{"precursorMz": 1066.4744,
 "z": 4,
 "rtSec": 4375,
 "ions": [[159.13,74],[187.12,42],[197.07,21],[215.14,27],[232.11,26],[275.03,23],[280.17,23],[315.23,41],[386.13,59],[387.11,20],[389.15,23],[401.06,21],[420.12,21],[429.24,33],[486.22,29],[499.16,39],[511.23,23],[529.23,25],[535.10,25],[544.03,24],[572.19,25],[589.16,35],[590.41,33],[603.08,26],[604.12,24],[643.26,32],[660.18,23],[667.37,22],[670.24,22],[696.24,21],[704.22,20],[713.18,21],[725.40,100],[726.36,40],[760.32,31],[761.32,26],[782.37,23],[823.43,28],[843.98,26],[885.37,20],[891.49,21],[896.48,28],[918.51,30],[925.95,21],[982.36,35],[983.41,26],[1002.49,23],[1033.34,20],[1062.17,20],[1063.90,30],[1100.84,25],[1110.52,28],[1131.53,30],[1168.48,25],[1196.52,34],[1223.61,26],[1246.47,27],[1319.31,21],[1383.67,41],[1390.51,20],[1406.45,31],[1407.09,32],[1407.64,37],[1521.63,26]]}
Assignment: DVWKPVPC[Carbamidomethyl]QIC[Carbamidomethyl]VC[Carbamidomethyl]DNGNVLC[Carbamidomethyl]DDVIC[Carbamidomethyl]DELKD[Carbamidomethyl]C[Carbamidomethyl]PNAK
Assignment confidence: 45%
Close rivals: DVWKPVPC[Carbamidomethyl]QIC[Carbamidomethyl]VC[Carbamidomethyl]DNGNVLC[Carbamidomethyl]DDVIC[Carbamidomethyl]DELKDC[Carbamidomethyl]PNAK[Carbamidomethyl], 15%; DVWKPVPC[Carbamidomethyl]QIC[Carbamidomethyl]VC[Carbamidomethyl]DNGNVLC[Carbamidomethyl]DDVIC[Carbamidomethyl]DELK[Carbamidomethyl]DC[Carbamidomethyl]PNAK, 10%
Neutral mass: 4261.868 Da
Peak annotations (top candidate): 725.40 (b6), 159.13 (W immonium), 187.12 (a2), 1383.67 (b11), 726.36 (b6 M+1), 982.36 (b8), 589.16 (y5), 1196.52 (y20++), 429.24 (y4), 1406.45 (y11), 760.32 (y12++), 1131.53 (y9), 1110.52 (b9), 215.14 (b2), 1246.47 (y10), 1223.61 (b10), 761.32 (y6), 983.41 (b8 M+1), 1168.48 (y19++ or b29+++), 529.23 (b4), 572.19 (y5-NH3), 511.23 (b4-H2O), 1002.49 (y8), 401.06 (b3), 197.07 (b2-H2O)

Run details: Enzymatic digestion was performed using trypsin. Fragmentation type: HCD. Fragments were measured at unit resolution, so match them within 0.5 m/z.